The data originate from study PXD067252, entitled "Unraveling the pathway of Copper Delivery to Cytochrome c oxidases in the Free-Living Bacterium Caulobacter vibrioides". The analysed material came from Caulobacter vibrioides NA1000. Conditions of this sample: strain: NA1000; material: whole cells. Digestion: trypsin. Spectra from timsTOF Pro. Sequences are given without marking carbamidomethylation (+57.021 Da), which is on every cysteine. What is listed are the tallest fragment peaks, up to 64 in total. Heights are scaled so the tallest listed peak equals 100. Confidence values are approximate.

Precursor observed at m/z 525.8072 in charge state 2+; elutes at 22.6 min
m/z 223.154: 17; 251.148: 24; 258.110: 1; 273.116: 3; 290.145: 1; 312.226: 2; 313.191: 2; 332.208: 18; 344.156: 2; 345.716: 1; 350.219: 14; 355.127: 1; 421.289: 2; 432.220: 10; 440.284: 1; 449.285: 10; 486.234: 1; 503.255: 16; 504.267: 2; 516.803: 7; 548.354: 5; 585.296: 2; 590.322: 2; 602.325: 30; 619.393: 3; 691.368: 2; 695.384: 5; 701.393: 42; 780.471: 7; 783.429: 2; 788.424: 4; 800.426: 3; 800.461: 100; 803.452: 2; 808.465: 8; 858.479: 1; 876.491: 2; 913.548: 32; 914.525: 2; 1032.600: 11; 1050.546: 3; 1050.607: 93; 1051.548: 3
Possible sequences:
1) HLVVVAAADR	very high
PTMs: none
Molecular formula: C46H79N15O13
Calculated mass: 1049.5982 Da
Error: +1.6 ppm
Share of listed intensity explained: 89%
Bond coverage: 9 of 9
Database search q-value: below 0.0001
Protein's organism: Caulobacter vibrioides
Residues whose order the peaks leave open: none
Ion assignments: 290.15 (y2); 432.22 (y4); 503.26 (y5); 602.33 (y6); 701.39 (y7); 800.46 (y8); 913.55 (y9); 251.15 (b2); 350.22 (b3); 449.29 (b4); 548.35 (b5); 619.39 (b6); 345.72 (b7²⁺); 876.49 (b9); 273.12 (y2-NH3); 344.16 (y3-NH3); 486.23 (y5-NH3); 585.30 (y6-NH3); 783.43 (y8-NH3); 332.21 (b3-H2O); 858.48 (b9-H2O); 223.15 (a2); 421.29 (a4); 516.80 (p-H2O²⁺); 1050.61 (p); 258.11 (AAD internal); 312.23 (LVV internal)